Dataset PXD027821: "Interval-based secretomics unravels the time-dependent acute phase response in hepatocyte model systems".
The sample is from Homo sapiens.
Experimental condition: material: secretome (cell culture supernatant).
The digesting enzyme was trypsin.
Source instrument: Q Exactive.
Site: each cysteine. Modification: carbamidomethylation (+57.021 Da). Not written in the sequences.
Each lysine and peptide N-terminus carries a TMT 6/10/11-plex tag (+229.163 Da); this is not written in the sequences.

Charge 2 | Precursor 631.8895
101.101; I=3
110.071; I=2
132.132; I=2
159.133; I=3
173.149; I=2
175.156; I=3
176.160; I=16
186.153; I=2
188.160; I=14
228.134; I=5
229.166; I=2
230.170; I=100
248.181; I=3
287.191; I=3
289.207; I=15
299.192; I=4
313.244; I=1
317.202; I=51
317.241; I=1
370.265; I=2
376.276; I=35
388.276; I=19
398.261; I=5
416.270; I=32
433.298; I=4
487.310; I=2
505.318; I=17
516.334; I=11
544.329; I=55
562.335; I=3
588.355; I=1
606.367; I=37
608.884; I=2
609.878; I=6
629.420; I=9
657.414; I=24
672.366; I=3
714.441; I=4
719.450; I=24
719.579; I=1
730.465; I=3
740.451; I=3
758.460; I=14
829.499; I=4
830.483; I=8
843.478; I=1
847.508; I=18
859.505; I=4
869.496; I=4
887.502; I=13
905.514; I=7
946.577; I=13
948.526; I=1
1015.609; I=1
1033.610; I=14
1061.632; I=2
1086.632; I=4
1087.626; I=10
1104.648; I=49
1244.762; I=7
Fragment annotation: 376.276 -> y1 | 505.318 -> y2 | 606.367 -> y3 | 719.450 -> y4 | 847.508 -> y5 | 946.577 -> y6 | 317.202 -> b1 | 416.270 -> b2 | 544.329 -> b3 | 657.414 -> b4 | 758.460 -> b5 | 887.502 -> b6 | 487.310 -> y2-18 | 588.355 -> y3-18 | 829.499 -> y5-18 | 830.483 -> y5-17 | 398.261 -> b2-18 | 740.451 -> b5-18 | 869.496 -> b6-18 | 289.207 -> a1 | 388.276 -> a2 | 516.334 -> a3 | 629.420 -> a4 | 730.465 -> a5 | 859.505 -> a6 | 228.134 -> VQ internal | 230.170 -> whole tag
First choice: SVQLTEK
Probability: 0.99
Theoretical neutral mass: 1261.7647 Da; Share of listed intensity explained: 74%; Bond coverage: 6 of 6; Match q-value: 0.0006; Taxon: Homo sapiens